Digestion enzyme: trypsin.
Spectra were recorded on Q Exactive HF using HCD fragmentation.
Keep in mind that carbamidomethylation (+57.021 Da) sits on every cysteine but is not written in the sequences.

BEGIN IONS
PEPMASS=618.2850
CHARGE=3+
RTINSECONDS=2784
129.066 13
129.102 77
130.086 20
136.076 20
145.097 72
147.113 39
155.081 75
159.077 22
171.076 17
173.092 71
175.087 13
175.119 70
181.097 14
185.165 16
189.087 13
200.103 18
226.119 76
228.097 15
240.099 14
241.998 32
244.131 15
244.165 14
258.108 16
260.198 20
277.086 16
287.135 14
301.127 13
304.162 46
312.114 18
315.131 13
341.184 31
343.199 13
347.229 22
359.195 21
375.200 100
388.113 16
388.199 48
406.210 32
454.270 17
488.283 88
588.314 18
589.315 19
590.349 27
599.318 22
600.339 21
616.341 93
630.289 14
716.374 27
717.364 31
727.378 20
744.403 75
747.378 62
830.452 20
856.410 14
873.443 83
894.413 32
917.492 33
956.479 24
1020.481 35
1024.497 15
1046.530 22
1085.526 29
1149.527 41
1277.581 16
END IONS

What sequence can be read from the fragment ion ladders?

Precursor m/z = 618.2850, charge = 3+, neutral mass = 1851.833 Da.

The y series is read from the C-terminus and starts from water plus a proton (19.018):
y1 175.119: +156.101 = R
y2 304.162: +129.043 = E
y3 375.200: +71.038 = A
y4 488.283: +113.083 = L/I
y5 616.341: +128.058 = Q
y6 744.403: +128.062 = Q
y7 873.443: +129.040 = E
y8 1020.481: +147.038 = M(+15.99)
y9 1149.527: +129.046 = E
y10 1277.581: +128.054 = Q
What is left from the last y ion to MH+: 575.26 = a gap of unknown composition

b ladder from the N-terminus, baseline proton = 1.007:
b2 173.092: +172.085 = possibly A + T (order not shown)
b3 244.131: +71.039 = A

Given the precursor mass, the b ion at 244.131 and the y ion at 1277.581 break bonds that are 332.14 apart: a gap of unknown composition

The steps fix [gap 172.085]A[gap 332.14]QEM[Oxidation]EQQLAER, where a mass stands for residues that they leave open. Each L may be isoleucine.

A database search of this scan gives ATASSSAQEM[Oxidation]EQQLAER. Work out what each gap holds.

AT weighs 172.085, for the gap of 172.085.
SSSA weighs 332.133, for the gap of 332.14.
The whole peptide comes to 1851.827 Da, against 1851.833 measured.

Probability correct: 0.99
Assigned peaks:
  145.097 a2
  155.081 b2-18
  159.077 int. AS
  173.092 b2
  175.119 y1
  200.103 int. AQ
  226.119 b3-18
  240.099 int. QE-18
  244.131 b3
  258.108 int. QE
  277.086 int. EM[Oxidation]
  287.135 y2-17
  304.162 y2
  375.200 y3
  488.283 y4
  599.318 y5-17
  616.341 y5
  630.289 y10-18(2+)
  727.378 y6-17
  744.403 y6
  856.410 y7-17
  873.443 y7
  956.479 y8-64
  1020.481 y8
  1085.526 y9-64
  1149.527 y9
  1277.581 y10